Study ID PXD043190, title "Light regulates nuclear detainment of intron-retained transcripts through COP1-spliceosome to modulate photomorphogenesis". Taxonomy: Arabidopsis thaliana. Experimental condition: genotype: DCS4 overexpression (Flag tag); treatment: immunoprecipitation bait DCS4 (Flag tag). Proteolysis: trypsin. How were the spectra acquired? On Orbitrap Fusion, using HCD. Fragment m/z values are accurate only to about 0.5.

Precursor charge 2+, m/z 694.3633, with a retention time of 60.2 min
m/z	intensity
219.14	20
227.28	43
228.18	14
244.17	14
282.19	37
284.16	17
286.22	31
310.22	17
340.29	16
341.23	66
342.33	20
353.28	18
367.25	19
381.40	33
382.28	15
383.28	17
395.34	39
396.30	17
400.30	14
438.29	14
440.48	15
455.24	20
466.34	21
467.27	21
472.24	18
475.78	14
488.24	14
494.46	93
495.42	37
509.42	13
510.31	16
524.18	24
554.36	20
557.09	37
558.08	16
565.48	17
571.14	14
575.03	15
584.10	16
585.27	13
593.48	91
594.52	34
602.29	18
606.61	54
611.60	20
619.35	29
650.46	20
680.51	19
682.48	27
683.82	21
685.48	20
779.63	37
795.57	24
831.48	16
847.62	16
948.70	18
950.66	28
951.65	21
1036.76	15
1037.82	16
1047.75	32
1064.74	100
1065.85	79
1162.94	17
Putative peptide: VPIALVGENGNFAS (firm, 99%)
Modifications: none; Theoretical neutral mass: 1386.7143 Da; Precursor error: -1.6 ppm; Intensity explained: 38%; Bonds covered: 8 of 13; Precursor neutral mass: 1386.712 Da; Peptide ends: one end was not made by the enzyme; Order taken from the database: V1-I3, N9-G10, F12-S14
Explained peaks: 310.22 (b3) | 381.40 (b4) | 438.29 (y4) | 494.46 (b5) | 565.48 (a6) | 593.48 (b6) | 594.52 (b6 isotope) | 650.46 (b7) | 685.48 (p-H2O++) | 779.63 (b8) | 795.57 (y8) | 950.66 (b10) | 951.65 (b10 isotope) | 1036.76 (a11) | 1064.74 (b11) | 1065.85 (b11 isotope)